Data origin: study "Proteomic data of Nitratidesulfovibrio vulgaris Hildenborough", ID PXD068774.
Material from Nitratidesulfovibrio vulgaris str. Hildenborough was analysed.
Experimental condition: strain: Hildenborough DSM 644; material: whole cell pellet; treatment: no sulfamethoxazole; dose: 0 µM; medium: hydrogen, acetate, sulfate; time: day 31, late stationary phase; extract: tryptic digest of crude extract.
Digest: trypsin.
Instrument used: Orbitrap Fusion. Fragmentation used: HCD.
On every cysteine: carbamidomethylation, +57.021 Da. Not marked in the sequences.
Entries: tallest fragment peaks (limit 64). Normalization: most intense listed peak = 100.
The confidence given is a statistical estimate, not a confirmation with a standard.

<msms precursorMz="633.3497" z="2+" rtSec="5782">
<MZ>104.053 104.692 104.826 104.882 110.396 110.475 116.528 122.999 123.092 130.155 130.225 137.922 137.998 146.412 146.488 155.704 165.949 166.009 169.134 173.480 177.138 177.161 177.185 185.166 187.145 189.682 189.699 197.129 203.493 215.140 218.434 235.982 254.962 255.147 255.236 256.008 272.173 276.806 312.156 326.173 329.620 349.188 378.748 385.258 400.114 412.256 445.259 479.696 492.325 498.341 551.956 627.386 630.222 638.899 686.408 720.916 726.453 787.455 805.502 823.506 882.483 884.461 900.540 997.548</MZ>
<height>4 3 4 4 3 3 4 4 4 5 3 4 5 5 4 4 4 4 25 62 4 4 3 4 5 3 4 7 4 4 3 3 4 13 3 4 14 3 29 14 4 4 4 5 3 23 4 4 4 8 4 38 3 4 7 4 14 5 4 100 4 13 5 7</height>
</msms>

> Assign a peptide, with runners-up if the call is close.
1. (pyro)-QLSMPVEIIPR, probability 99%

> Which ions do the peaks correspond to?
imm. M (104.053), a2 (197.129), y2-NH3 (255.147), y2 (272.173), b3 (312.156), PVE internal (326.173), y3 (385.258), y7 2+ (412.256), y4 (498.341), y5 (627.386), y6 (726.453), y7-H2O (805.502), y7 (823.506)
Apparently also in the isolation window: TINRVDGQIITPSEILK (3+), giving b2 (215.140), y6 (686.408), y7 (787.455), b8 (884.461), y8 (900.540), b9 (997.548)